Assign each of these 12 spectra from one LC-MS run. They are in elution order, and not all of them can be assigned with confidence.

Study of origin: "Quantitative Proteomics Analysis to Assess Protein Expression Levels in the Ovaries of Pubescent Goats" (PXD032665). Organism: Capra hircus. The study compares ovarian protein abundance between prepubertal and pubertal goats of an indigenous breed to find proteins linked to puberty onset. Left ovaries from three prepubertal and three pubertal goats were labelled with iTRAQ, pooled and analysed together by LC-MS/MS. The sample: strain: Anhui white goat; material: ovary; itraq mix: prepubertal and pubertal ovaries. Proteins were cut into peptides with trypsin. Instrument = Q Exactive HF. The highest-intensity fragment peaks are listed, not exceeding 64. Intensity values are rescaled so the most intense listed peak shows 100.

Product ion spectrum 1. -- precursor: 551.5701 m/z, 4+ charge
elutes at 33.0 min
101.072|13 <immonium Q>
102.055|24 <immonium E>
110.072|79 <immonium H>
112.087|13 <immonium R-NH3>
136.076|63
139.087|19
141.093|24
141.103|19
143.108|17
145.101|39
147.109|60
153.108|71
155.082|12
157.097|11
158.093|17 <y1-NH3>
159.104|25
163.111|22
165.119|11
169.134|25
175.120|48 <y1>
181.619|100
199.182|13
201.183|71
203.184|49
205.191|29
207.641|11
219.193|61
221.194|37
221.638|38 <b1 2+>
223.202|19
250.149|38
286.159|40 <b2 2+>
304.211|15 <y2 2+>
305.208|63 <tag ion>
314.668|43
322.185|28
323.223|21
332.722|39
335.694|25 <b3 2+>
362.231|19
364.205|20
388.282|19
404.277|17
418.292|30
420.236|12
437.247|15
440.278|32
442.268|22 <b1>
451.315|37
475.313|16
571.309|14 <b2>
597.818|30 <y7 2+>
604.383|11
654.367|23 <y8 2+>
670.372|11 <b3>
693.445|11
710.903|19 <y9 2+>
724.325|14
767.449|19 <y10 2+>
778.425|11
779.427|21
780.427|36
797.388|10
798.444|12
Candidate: (itraq8)-HEVLLISAEQD(cam)K(itraq8)R
Assignment confidence: 0.40
Also possible: (itraq8)-HEVLLISAE(cam)QDK(itraq8)R (confidence 0.35)

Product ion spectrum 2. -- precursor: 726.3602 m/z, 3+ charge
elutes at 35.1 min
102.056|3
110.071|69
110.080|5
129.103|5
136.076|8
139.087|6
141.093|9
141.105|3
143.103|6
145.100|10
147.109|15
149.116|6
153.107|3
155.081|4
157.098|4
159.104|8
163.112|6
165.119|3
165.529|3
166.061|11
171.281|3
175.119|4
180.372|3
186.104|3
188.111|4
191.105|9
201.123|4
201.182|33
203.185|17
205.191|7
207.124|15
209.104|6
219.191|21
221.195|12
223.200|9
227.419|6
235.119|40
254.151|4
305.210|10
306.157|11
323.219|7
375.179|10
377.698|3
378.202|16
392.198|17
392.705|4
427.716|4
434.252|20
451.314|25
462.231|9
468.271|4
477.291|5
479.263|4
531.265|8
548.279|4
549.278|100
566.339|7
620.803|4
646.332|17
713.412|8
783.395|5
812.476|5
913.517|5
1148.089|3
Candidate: unidentified

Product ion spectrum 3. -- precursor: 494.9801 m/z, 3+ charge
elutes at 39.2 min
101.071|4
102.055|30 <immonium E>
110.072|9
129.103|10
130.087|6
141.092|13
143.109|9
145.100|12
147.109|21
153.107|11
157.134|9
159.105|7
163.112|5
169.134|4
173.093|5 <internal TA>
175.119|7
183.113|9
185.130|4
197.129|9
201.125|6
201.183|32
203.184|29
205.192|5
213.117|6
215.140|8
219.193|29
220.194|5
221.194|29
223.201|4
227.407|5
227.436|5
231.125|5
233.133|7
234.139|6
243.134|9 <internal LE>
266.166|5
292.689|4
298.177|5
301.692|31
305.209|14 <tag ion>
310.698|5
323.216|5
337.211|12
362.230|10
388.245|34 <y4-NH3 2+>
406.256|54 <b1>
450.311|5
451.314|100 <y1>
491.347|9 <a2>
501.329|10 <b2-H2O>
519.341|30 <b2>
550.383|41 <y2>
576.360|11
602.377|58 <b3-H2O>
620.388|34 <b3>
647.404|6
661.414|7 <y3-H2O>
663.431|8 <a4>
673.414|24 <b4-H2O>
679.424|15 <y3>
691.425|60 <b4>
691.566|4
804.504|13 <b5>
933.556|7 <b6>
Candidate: (itraq8)-TITALEVK(itraq8)
Assignment confidence: 0.99

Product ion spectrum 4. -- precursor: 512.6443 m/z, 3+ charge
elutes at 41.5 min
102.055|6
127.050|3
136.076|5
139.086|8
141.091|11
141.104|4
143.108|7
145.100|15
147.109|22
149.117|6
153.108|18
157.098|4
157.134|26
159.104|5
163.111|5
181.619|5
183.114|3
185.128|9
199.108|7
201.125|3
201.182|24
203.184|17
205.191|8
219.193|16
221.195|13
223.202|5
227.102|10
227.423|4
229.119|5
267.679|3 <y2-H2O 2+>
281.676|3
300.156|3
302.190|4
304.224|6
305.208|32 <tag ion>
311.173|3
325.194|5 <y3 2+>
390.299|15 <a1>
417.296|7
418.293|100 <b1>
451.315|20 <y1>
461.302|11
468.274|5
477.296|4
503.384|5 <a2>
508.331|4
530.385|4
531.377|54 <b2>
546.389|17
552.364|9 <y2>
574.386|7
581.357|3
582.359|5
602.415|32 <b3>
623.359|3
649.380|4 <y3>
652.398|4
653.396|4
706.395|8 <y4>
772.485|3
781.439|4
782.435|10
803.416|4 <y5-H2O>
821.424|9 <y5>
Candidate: (itraq8)-IIALDGD(-h2o)TK(itraq8)
Assignment confidence: 0.70
Also possible: (itraq8)-IIALDGDT(-h2o)K(itraq8) (confidence 0.15)

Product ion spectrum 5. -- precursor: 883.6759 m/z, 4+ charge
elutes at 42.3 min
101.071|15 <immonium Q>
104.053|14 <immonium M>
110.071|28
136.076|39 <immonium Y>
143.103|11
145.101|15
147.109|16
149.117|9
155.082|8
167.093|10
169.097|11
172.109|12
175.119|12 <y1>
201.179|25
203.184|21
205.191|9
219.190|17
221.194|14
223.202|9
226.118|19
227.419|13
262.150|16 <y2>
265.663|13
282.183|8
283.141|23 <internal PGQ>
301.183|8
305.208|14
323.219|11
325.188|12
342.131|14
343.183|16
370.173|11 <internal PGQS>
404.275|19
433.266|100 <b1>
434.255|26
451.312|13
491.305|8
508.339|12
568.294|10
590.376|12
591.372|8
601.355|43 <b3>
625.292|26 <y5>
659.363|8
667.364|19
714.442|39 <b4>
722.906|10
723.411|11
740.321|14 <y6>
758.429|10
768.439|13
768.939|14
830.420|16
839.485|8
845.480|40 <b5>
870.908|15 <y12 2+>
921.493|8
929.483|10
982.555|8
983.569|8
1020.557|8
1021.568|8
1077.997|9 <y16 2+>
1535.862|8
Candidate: (itraq8)-QPAIMPGQSYGLEDGSC(pam)SYK(itraq8)DFSESR
Assignment confidence: 0.35

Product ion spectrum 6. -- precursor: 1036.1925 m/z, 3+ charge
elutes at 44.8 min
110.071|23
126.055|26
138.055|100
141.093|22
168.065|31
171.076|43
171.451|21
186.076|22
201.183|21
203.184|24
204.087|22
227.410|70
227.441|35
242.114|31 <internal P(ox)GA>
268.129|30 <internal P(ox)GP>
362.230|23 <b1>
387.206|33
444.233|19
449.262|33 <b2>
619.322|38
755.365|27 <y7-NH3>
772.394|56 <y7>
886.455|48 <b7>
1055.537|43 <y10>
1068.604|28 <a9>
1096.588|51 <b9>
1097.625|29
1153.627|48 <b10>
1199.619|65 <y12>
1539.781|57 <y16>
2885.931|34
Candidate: (itraq8)-GSP(ox)GPP(ox)GPIGPP(ox)GFP(ox)GAVGSP(ox)GLP(ox)GLQGER
Assignment confidence: 0.35

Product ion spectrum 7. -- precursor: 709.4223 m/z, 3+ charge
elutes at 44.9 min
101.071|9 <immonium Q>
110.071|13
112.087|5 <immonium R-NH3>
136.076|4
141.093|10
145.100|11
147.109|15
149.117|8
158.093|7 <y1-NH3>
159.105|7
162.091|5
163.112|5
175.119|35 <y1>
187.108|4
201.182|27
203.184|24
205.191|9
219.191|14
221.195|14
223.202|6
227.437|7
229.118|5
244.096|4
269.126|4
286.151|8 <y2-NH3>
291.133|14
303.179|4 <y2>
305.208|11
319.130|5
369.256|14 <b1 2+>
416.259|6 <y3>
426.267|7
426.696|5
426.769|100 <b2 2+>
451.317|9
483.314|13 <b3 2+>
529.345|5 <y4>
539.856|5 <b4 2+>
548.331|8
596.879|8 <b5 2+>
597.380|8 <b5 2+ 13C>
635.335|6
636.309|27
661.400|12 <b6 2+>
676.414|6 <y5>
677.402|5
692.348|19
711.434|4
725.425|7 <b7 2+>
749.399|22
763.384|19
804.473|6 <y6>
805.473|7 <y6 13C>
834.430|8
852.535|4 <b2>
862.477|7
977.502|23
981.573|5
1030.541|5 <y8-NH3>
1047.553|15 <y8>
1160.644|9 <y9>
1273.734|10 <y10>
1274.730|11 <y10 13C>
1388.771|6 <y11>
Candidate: (itraq8)-K(itraq8)DIINEQFLLQR as its M+1 isotope
Assignment confidence: 0.99

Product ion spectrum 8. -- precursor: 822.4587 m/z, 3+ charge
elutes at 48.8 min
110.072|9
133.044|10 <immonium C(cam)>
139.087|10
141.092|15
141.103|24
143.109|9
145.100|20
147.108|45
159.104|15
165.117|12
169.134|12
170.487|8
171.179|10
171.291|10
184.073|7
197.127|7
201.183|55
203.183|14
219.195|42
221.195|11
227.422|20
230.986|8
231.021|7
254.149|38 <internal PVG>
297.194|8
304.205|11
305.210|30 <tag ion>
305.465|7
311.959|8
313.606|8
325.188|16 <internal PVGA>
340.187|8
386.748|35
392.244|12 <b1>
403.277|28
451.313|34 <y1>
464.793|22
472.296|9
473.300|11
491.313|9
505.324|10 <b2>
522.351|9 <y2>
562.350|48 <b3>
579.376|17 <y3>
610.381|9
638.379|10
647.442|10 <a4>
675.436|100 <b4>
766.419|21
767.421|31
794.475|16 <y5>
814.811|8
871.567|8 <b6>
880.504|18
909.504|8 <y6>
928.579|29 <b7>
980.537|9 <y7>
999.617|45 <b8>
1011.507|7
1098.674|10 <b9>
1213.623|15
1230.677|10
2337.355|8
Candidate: (itraq8)-SLGLPVGAVINC(cam)ADNTGAK(itraq8)
Assignment confidence: 0.99

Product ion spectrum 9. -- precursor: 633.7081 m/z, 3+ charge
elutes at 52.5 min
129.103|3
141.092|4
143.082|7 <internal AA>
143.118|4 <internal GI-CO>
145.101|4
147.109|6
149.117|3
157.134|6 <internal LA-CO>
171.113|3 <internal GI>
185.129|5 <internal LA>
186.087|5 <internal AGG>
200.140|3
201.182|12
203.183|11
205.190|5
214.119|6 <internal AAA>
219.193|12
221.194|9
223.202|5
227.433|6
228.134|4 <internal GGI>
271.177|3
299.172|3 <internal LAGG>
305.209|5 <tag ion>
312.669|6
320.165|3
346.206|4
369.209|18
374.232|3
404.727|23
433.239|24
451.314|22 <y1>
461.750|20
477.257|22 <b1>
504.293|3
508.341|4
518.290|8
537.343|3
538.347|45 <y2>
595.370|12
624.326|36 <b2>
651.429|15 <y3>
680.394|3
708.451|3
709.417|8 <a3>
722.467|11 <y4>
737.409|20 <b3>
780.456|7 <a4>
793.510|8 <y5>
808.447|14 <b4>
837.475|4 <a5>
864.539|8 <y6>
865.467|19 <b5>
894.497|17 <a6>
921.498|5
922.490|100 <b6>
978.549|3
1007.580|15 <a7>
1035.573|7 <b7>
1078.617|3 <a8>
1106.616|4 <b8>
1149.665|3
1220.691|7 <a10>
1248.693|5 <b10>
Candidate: (itraq8)-D(cam)FLAGGIAAAISK(itraq8)
Assignment confidence: 0.90

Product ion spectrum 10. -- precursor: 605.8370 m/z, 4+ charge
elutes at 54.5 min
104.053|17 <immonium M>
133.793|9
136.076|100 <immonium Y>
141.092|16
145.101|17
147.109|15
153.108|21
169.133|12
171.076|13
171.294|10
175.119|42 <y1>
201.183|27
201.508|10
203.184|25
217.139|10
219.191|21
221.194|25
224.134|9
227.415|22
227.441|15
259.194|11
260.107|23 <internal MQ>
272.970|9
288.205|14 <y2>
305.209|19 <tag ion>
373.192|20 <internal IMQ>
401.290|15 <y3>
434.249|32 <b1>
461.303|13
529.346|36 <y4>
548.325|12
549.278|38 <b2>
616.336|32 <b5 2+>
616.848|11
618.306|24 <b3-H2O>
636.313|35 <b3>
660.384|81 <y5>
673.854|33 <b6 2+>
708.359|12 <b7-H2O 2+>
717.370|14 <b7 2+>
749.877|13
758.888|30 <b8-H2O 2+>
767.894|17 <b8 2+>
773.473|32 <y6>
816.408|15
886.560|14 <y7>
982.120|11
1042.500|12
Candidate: (itraq8)-EDSYK(itraq8)DSTLIMQLLR
Assignment confidence: 0.99

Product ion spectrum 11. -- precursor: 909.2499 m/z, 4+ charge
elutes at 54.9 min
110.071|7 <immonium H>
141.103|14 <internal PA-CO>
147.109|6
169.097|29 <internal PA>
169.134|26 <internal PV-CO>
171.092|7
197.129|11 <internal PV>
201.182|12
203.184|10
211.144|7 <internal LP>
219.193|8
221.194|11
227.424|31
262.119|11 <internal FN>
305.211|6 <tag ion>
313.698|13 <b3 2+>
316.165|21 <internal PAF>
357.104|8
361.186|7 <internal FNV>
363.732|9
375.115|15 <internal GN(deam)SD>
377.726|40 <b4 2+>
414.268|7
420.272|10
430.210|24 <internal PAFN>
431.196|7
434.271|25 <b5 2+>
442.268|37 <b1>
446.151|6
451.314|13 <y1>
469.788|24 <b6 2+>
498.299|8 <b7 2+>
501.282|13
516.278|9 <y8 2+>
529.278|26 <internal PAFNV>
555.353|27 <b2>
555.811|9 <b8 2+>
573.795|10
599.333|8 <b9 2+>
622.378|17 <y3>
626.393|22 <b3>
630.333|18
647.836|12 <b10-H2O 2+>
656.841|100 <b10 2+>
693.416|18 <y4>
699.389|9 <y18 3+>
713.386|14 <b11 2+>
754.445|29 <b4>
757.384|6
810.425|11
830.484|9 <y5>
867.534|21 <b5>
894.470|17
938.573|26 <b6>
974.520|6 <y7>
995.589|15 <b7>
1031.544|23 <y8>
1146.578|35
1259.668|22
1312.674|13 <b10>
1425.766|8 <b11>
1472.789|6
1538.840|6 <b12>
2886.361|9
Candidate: (itraq8)-HIAQLAGN(deam)SDLILPVPAFNVINGGSHAGNK(itraq8)
Assignment confidence: 0.90
Also possible: (itraq8)-HIAQLAGNSDLILPVPAFNVIN(deam)GGSHAGNK(itraq8) (confidence 0.05)

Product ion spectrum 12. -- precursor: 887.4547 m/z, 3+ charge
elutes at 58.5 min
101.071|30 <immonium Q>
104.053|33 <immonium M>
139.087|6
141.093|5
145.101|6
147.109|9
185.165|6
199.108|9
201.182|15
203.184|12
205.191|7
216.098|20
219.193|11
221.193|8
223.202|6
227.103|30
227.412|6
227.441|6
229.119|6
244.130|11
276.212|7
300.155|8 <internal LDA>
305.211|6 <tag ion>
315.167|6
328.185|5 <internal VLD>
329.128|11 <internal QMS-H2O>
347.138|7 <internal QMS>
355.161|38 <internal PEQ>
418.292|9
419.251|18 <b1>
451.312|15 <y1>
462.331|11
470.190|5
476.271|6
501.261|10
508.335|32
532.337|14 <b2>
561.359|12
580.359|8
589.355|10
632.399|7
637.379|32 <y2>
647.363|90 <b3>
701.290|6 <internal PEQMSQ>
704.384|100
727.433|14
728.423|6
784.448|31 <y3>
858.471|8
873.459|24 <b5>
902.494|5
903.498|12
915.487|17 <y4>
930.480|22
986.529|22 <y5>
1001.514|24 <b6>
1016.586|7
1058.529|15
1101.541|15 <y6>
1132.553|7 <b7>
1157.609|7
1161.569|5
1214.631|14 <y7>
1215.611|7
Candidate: (itraq8)-NLDPEQMSQVLDAMFE(cam)K(itraq8)
Assignment confidence: 0.65
Also possible: (itraq8)-NLDPEQMSQVLDAM(cam)FEK(itraq8) (confidence 0.05)